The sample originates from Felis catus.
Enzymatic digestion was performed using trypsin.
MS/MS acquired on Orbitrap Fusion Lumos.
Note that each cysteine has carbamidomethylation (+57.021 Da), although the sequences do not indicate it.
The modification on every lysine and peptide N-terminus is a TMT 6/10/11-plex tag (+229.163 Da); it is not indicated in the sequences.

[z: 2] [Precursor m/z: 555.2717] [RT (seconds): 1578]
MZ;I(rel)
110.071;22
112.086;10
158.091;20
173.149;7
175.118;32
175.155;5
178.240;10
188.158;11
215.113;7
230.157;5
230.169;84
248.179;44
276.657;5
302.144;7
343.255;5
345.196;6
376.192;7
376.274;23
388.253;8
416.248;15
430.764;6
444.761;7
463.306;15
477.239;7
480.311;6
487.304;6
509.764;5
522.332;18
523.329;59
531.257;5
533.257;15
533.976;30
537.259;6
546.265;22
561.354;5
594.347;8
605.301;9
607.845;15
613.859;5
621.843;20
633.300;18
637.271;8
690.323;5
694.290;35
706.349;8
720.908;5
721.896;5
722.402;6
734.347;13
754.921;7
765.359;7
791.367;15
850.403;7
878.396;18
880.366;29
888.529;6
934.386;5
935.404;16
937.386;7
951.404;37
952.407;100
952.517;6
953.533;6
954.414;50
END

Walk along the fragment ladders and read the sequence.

Precursor record: m/z 555.2717 | charge 2+ | neutral mass 1108.529 Da.

y ions in order from the C-terminus, measured from water plus a proton (19.018):
y1 175.118: +156.100 = R
y 376.192: +201.074 = a gap that may be N + S (this step gives no order)
y 477.239: +101.047 = T
y 637.271: +160.032 = C(+57.02)
y 694.290: +57.019 = G
What remains between the final y ion and the whole peptide (MH+)? 415.25 = W with the terminal +229.16

b series | from N-terminus | start H+ (1.007):
b1 416.248: +415.241 = W with the terminal +229.16
b3 633.300: +217.052 = a gap that may be C(+57.02) + G (this step gives no order)
b4 734.347: +101.047 = T
b5 791.367: +57.020 = G
b6 878.396: +87.029 = S
The gap from the last b ion to the whole peptide (MH+, less water) is 213.13, which corresponds to a gap that may be G + R, or N + V (this step gives no order)

b 878.396 plus y 175.118 differs from the neutral mass plus two protons by 57.03 = G

Result: WGCTGSGR, 1108.529 Da (calculated).

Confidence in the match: high
Ion assignments:
112.086 R-NH3 immonium
158.091 y(1)-NH3+
175.118 y(1)+
215.113 y(2)-NH3+
230.169 cleaved tag
302.144 y(3)-NH3+
376.192 y(4)+
388.253 a(1)+
416.248 b(1)+
477.239 y(5)+
546.265 parent-H2O++
605.301 a(3)+
633.300 b(3)+
637.271 y(6)+
694.290 y(7)+
706.349 a(4)+
734.347 b(4)+
791.367 b(5)+
850.403 a(6)+
878.396 b(6)+